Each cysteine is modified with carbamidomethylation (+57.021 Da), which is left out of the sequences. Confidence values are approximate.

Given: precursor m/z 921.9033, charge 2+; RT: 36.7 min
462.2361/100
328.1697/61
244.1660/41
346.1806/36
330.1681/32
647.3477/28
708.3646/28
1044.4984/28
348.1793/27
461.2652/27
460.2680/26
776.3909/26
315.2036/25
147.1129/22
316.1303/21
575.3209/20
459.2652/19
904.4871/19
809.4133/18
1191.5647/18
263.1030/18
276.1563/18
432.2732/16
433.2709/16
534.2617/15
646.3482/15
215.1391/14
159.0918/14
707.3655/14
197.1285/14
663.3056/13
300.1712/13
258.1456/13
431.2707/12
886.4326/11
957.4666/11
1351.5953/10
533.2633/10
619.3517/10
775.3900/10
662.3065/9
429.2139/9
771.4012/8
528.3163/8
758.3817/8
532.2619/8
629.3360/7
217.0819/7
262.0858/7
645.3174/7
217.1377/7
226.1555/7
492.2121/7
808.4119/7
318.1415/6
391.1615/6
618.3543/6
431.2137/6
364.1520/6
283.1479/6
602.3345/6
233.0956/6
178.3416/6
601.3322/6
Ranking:
1) GAFDTCFSADNENVAPK, probability 99%
Mods: only the fixed ones
Elemental formula: C78H115N21O29S
Mass error: +1.6 ppm
Bonds covered: 11 of 16
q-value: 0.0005
Protein match: Aspartyl protease AED3 (AED3, O04496)
Position in protein: 361-377
Species: Arabidopsis thaliana
Neutral mass: 1841.792 Da
Cleavage: one end was not made by the enzyme
Stretches of unproven order: G1-D4, N11-E12, N13-V14
Fragment matches: y1 (147.1129); y2 (244.1660); y3 (315.2036); y5 (528.3163); y7 (771.4012); y8 (886.4326); y9 (957.4666); y10 (1044.4984); y11 (1191.5647); y12 (1351.5953); b4 (391.1615); b5 (492.2121); y2-H2O (226.1555)

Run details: Biological source: Arabidopsis thaliana. Total protein from 11-day-old whole seedlings, chloroform-methanol precipitation, urea lysis, DTT/iodoacetamide, overnight tryptic digestion, C18 desalting; label-free LC-MS/MS on an Orbitrap Fusion Lumos. Conditions of this sample: material: whole seedlings; time: 11 days old. Cleaved with trypsin. Measured on Orbitrap Fusion Lumos (HCD).